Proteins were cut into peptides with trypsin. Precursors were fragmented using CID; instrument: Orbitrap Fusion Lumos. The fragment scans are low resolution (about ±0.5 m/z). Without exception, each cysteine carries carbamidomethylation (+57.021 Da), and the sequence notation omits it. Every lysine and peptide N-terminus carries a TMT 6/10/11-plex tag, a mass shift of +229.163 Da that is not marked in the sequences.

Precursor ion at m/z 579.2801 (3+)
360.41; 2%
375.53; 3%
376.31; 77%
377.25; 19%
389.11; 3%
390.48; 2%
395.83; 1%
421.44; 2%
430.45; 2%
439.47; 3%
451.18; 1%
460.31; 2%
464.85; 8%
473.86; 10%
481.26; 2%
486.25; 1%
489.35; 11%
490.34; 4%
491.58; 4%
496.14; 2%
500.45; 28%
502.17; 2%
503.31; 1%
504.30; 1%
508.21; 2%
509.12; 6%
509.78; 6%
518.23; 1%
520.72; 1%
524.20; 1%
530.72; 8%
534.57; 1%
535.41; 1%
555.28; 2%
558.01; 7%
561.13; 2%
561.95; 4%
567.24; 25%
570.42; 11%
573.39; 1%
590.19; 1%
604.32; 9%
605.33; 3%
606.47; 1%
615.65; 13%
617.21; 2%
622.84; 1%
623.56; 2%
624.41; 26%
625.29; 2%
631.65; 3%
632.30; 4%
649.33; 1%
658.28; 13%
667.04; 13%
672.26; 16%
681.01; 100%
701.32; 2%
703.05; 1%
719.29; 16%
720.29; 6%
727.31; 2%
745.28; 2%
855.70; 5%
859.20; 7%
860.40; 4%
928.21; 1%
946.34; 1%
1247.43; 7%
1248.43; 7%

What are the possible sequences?
S[Phospho]NFSNSADDIK, probability 90% or SNFS[Phospho]NSADDIK, probability 10%

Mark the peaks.
mz,ion
376.31,y1
377.25,y1 M+1
439.47,y6^2
460.31,b7-98^2
464.85,b6-18^2
473.86,b6^2
489.35,y2
490.34,y2 M+1
496.14,y7^2
500.45,b7-18^2
509.12,b7^2
530.72,y8-18^2
604.32,y3
605.33,y3 M+1
615.65,b9-18^2 or b9-17^2
624.41,b9^2
631.65,b10-98^2
658.28,b3
672.26,b10-18^2 or b10-17^2
681.01,b10^2
701.32,y4-18
719.29,y4
720.29,y4 M+1
727.31,b4-18
745.28,b4
859.20,b5
946.34,b6
1247.43,b9
1248.43,b9 M+1

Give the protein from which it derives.
Chromobox protein homolog 5 (CBX5, P45973), residues 92 to 102.

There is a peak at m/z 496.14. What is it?
m/z 496.14 = y7^2; the last 7 residues (NSADDIK), charge 2+.